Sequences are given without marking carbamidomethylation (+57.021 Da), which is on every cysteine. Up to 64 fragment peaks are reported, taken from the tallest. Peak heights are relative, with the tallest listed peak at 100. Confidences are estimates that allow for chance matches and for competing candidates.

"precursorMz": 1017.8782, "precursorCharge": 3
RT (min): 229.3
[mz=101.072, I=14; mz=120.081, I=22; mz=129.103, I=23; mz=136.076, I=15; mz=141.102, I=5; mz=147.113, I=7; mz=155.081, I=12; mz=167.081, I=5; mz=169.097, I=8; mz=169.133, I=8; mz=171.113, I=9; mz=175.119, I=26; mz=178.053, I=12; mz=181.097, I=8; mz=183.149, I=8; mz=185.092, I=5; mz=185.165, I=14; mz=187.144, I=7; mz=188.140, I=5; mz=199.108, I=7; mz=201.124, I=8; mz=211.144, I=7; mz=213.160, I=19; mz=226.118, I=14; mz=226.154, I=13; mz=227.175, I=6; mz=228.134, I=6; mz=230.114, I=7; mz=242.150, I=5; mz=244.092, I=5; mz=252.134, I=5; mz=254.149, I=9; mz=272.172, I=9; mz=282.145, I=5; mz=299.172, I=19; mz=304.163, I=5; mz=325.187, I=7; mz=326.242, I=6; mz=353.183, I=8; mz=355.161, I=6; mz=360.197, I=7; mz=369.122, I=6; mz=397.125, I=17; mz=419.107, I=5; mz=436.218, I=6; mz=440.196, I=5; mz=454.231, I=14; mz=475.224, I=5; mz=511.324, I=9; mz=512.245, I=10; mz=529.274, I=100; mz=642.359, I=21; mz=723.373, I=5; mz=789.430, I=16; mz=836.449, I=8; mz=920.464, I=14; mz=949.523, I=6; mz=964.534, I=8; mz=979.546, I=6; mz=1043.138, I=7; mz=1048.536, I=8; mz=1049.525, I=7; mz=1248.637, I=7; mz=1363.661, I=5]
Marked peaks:
175.119 y1
304.163 y2
529.274 y4
642.359 y5
789.430 y6
920.464 y7
1048.536 y8
1248.637 y10
1363.661 y11
213.160 b2
326.242 b3
511.324 b5
964.534 b10
512.245 y4-NH3
185.165 a2
167.081 internal-PS-H2O
171.113 internal-LG
181.097 internal-TP-H2O
183.149 internal-LP-CO
185.092 internal-PS
199.108 internal-TP
201.124 internal-SL
211.144 internal-LP
226.118 internal-QP
227.175 internal-IL
230.114 internal-TQ
242.150 internal-LQ
244.092 internal-QD
282.145 internal-PPS
299.172 internal-LGQ
353.183 internal-PPSA
355.161 internal-PQE
454.231 internal-PPSAT
101.072 Imm-Q
120.081 Imm-F
Rank 1: IVLGQPPSATPTAILTQDSLQMFLPQER - 0.90
Mods: none; Calculated monoisotopic mass: 3050.6111 Da; Precursor mass error: +0.6 ppm; Share of listed intensity explained: 65%; Protein: BRD4-interacting chromatin-remodeling complex-associated protein (BICRA, Q9NZM4); Organism: Homo sapiens; Neutral mass: 3050.613 Da; Order not shown by the fragments: I1-V2, G4-Q5, P6-T10, P11-Q17, S19-L20, P25-Q26

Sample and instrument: Sample source (organism): Homo sapiens. Experimental condition: material: peripheral blood mononuclear cells; treatment: inflammatory stimulation; extract: nuclear proteins; method: Q Exactive LC-MS/MS. For digestion, trypsin was used. These are HCD spectra.